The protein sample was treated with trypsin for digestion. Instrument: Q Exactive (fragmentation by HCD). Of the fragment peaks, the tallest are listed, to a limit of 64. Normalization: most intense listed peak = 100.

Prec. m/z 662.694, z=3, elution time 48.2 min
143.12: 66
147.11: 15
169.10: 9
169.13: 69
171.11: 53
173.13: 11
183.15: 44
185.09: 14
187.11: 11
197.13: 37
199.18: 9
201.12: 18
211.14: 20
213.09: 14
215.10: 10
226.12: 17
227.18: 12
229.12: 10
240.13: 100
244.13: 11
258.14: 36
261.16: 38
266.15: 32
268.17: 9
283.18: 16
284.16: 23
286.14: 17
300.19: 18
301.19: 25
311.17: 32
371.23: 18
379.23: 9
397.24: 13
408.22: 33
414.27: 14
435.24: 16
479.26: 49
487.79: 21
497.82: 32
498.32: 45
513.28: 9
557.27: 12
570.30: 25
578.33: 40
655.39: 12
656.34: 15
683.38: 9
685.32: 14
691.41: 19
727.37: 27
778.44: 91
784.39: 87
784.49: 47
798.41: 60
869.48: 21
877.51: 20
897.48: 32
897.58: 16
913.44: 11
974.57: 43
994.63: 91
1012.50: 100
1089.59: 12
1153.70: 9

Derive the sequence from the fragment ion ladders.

Neutral mass 1985.060 Da (precursor m/z 662.694, 3+).

The y series goes from the C-terminus, and its starting value is water plus a proton (19.018):
y1 147.11: +128.09 = K
y2 261.16: +114.05 = N
y3 408.22: +147.06 = F
y4 479.26: +71.04 = A
y5 578.33: +99.07 = V
y6 691.41: +113.08 = L/I
y7 778.44: +87.03 = S
y8 877.51: +99.07 = V
y9 974.57: +97.06 = P
y10 1089.59: +115.02 = D
From the last y ion up to MH+: 896.48 = residues left unassigned

Reading the b ions from the N-terminus, with a proton (1.007) as the start:
b2 215.10: +214.09 = a gap that could be D + V
b3 286.14: +71.04 = A
b5 557.27: +271.13 = a gap that could be D + R
b6 656.34: +99.07 = V
b7 727.37: +71.03 = A
b8 784.39: +57.02 = G
b9 897.48: +113.09 = L/I
b10 1012.50: +115.02 = D

The steps fix <214.09>A<271.13>VAGLDPVSLVAFNK, where a mass stands for residues that they leave open. I and L are not distinguished.

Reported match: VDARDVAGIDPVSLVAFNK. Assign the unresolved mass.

VD weighs 214.095, for the gap of 214.09.
RD weighs 271.128, for the gap of 271.13.
The peptide's calculated mass is 1985.058 Da.

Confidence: 99%
Peaks accounted for: 147.11 is y1, 261.16 is y2, 408.22 is y3, 479.26 is y4, 240.13 is y4++, 578.33 is y5, 691.41 is y6, 778.44 is y7, 877.51 is y8, 974.57 is y9, 487.79 is y9++, 1089.59 is y10, 215.10 is b2, 286.14 is b3, 557.27 is b5, 656.34 is b6, 727.37 is b7, 784.39 is b8, 897.48 is b9, 1012.50 is b10, 244.13 is y2-NH3, 187.11 is a2, 258.14 is a3, 869.48 is a9, 169.13 is int PV-CO, 173.13 is int SL-CO, 185.09 is int DP-CO, 197.13 is int PV, 201.12 is int SL, 213.09 is int DP, 229.12 is int ID, 266.15 is int PVS-H2O, 284.16 is int PVS, 300.19 is int VSL, 371.23 is int SLVA, 397.24 is int PVSL
Probably co-isolated: GLSAPIGSLLLGPK, 2+, precursor 661.91. Ions: 171.11 is b2, 301.19 is y3, 414.27 is y4, 784.49 is y8, 897.58 is y9, 994.63 is y10